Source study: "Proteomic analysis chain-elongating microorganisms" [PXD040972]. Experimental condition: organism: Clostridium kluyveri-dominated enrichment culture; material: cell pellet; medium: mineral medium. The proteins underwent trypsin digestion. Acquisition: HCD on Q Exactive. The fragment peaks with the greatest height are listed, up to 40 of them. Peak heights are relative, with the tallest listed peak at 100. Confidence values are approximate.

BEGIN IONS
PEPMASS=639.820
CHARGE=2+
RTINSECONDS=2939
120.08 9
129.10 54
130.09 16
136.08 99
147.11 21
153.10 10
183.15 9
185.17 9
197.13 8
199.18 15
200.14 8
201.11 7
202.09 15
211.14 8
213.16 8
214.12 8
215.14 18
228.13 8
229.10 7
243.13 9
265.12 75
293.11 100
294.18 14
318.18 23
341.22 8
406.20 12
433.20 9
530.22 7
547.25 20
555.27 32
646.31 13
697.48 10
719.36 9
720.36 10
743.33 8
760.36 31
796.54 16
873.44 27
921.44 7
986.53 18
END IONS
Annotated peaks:
| m/z | ion |
|---|---|
| 129.10 | y1-H2O |
| 130.09 | y1-NH3 |
| 136.08 | Y immonium |
| 147.11 | y1 |
| 200.14 | int(IN-CO) |
| 214.12 | int(NV) |
| 215.14 | int(EI-CO) |
| 228.13 | int(IN) |
| 243.13 | int(EI) |
| 265.12 | a2 |
| 293.11 | b2 |
| 318.18 | y3 |
| 341.22 | int(IIN) |
| 406.20 | b3 |
| 530.22 | y5-NH3 |
| 547.25 | y5 |
| 646.31 | y6 |
| 743.33 | y7-NH3 |
| 760.36 | y7 |
| 873.44 | y8 |
| 986.53 | y9 |
Sequences that fit: {"YEIINVNDGNK": "confident, 99%"}
Chemical formula: C55H87N15O20 | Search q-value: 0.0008 | Measured neutral mass: 1277.625 Da